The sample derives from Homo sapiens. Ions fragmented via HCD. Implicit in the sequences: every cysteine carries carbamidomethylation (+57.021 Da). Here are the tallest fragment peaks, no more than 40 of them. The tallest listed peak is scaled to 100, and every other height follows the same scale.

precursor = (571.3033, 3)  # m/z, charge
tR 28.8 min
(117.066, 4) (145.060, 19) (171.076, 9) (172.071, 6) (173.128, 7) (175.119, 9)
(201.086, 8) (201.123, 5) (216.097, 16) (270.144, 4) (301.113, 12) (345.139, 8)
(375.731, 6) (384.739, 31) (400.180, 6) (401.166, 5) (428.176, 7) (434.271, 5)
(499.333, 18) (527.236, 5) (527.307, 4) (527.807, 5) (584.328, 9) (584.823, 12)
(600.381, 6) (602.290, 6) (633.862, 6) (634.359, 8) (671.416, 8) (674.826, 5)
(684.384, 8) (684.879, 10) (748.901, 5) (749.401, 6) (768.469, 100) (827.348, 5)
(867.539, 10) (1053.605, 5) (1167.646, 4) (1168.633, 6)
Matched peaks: a2 (117.066); b2 (145.060); int. NG (172.071); int. TV-CO (173.128); y1 (175.119); int. AE (201.086); int. TV (201.123); b3 (216.097); int. PAT (270.144); int. NGE (301.113); b4 (345.139); y7-H2O++ (375.731); y7++ (384.739); int. VNGE (400.180); b5-H2O (428.176); y8++ (434.271); y4 (499.333); y10++ (527.307); y10++ iso1 (527.807); y11++ (584.328); y5 (600.381); y12++ (633.862); y12++ iso1 (634.359); y6 (671.416); y13++ (684.384); y14++ (748.901); y14++ iso1 (749.401); y7 (768.469); b9-H2O (827.348); y8 (867.539); y10 (1053.605); y11 (1167.646)
Rank 1: SGAETVNGEVPATPVKR
Match confidence: 0.99
Mods: none
Formula: C72H122N22O26
Calculated mass: 1710.8901 Da
Explained intensity: 86%
Source protein: RELT-like protein 1 (RELL1, Q8IUW5)
Position in protein: 249-265
Order not shown by the fragments: S1-G2, G8-E9, P14-K16